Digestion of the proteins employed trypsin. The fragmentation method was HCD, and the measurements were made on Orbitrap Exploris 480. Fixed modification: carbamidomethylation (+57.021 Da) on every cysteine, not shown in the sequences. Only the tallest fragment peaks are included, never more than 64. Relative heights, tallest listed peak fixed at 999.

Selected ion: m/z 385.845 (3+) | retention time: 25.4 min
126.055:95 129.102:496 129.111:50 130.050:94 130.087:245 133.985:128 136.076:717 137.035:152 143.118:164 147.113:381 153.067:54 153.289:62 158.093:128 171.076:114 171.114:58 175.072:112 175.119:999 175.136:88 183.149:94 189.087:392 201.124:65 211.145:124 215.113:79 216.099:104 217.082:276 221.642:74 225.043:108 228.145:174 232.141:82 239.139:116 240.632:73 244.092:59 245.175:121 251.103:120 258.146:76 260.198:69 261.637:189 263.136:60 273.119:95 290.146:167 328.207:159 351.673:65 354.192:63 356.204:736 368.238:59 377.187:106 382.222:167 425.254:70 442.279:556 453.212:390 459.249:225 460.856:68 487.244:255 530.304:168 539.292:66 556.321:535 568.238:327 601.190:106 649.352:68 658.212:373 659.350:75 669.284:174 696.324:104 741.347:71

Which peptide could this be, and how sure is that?
1. RAQMTDYDR: 0.99

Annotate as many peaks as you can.
136.08 [Imm-Y], 158.09 [y1-NH3], 175.12 [y1], 228.15 [b2], 273.12 [y2-NH3], 290.15 [y2], 328.21 [a3], 356.20 [b3], 453.21 [y3], 459.25 [a4], 487.24 [b4], 568.24 [y4], 669.28 [y5]

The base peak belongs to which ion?
m/z 175.119, ion y1, the last residue (R), charge 1+.

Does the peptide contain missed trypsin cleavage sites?
After R1; 1 in total.

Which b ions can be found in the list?
b2, b3 and b4.